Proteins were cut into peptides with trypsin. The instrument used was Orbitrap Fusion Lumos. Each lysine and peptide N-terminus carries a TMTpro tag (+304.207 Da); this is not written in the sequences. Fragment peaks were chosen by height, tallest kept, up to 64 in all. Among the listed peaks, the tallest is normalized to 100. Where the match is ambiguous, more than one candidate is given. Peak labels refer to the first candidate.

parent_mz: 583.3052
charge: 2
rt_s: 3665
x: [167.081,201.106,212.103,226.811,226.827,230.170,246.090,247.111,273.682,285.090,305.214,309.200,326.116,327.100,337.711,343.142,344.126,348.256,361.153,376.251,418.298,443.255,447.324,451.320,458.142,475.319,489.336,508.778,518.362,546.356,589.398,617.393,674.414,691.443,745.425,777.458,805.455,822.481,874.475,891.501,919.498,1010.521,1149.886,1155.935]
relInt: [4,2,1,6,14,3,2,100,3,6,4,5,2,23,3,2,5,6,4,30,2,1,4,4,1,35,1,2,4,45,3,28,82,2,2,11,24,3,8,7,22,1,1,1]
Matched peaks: {"247.111": "y_2", "361.153": "y_3", "376.251": "b_1", "475.319": "b_2", "546.356": "b_3", "617.393": "b_4", "674.414": "b_5", "805.455": "b_6", "919.498": "b_7", "343.142": "y_3-H2O", "344.126": "y_3-NH3", "348.256": "a_1", "447.324": "a_2", "518.362": "a_3", "589.398": "a_4", "777.458": "a_6", "891.501": "a_7", "212.103": "NP internal", "246.090": "MN internal", "305.214": "cleaved tag"}
Best match: AVAAGMNPM [0.99]
Modified residues: only the fixed ones; Monoisotopic mass: 1164.5956 Da; Error: +0.2 ppm; Matched intensity: 81%; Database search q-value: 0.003; Measured neutral mass: 1164.596 Da; Termini: one end was not made by the enzyme